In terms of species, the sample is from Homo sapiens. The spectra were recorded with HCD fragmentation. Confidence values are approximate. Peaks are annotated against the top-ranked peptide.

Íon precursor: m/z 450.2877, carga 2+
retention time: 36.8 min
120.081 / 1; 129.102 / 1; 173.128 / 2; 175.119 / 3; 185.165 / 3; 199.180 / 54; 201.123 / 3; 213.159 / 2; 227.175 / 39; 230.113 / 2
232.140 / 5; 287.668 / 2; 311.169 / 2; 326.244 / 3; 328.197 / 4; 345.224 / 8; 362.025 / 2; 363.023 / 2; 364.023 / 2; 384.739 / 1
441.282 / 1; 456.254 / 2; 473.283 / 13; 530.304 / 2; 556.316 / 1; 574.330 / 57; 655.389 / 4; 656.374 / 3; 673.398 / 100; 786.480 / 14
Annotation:
ion	m/z
int(VT-CO)	173.13
y1	175.12
int(LV-CO)	185.17
a2	199.18
int(VT)	201.12
int(LV)	213.16
b2	227.18
int(TQ)	230.11
y2	232.14
y5 2+	287.67
b3	326.24
y3-NH3	328.20
y3	345.22
y7-H2O 2+	384.74
prec-H2O 2+	441.28
y4-NH3	456.25
y4	473.28
y5-H2O	556.32
y5	574.33
y6-H2O	655.39
y6-NH3	656.37
y6	673.40
y7	786.48
Potential peptides:
* LLVTQLGR	99%
Mods: none | Intensity explained: 97%